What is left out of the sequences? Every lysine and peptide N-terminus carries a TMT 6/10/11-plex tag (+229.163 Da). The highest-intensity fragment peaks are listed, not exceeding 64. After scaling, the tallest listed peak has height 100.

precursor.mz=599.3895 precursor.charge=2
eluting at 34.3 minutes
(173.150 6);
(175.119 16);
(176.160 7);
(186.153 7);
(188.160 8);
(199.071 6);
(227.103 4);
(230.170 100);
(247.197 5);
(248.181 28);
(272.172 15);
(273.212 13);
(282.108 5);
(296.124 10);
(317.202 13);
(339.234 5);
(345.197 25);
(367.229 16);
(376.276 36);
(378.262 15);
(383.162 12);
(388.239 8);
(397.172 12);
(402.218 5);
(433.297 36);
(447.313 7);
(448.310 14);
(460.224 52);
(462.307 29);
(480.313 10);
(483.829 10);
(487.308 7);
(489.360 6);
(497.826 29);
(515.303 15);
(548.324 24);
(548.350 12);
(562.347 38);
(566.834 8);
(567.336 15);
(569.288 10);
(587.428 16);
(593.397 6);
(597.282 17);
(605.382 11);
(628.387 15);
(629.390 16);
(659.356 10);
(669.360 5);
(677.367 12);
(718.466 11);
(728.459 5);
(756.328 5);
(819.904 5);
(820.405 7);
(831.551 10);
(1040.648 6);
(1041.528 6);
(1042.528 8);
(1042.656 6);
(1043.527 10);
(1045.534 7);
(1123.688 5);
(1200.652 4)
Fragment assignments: 230.170 tag ion | 339.234 a1 | 367.229 b1 | 376.276 y1 | 447.313 y2 | 462.307 b2-H2O | 480.313 b2 | 593.397 b3 | 605.382 y4 | 718.466 y5 | 831.551 y6
Putative IDs: {"HLLSAAK": 0.99}
Calculated monoisotopic mass: 1196.7647 Da
Bonds covered: 5 of 6
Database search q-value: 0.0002
Protein: Rhea, isoform B (rhea, Q9VSL8)
Location: 873-879
Protein's organism: Drosophila melanogaster
Observed mass: 1196.764 Da

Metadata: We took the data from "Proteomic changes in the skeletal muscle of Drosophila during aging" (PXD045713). Organism of origin: Drosophila melanogaster. Recorded for this sample: run type: fraction series; strain: w1118; material: thorax (skeletal muscle), male; mixed conditions: age 1 week and 8 weeks; fraction: 11. Protease for the digest: trypsin. How were the spectra acquired? On Orbitrap Fusion, using HCD.